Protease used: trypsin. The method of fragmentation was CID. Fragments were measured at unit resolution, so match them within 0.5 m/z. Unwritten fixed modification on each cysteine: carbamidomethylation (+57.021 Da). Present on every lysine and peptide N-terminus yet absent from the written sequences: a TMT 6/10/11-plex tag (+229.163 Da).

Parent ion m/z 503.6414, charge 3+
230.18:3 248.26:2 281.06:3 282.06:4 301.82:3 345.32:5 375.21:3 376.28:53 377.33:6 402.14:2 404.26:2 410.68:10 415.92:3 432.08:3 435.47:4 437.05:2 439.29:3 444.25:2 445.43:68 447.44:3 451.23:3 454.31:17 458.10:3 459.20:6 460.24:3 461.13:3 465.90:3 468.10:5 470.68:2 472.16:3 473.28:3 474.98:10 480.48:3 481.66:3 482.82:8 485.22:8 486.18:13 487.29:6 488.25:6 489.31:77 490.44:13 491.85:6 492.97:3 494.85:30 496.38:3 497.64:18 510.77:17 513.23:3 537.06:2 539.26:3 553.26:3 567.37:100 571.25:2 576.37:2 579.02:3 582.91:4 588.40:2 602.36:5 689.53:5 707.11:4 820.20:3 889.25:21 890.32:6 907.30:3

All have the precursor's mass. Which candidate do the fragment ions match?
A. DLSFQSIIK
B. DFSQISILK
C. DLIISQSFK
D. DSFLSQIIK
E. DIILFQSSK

B, that is, DFSQISILK.

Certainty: 99%
Marked peaks: 376.28 y1; 377.33 y1 13C; 410.68 b5++; 445.43 b6-H2O++; 454.31 b6++; 465.90 y6++; 489.31 y2; 490.44 y2 13C; 497.64 precursor-H2O+++; 510.77 b7++; 567.37 b8++; 582.91 y8++; 602.36 y3; 689.53 y4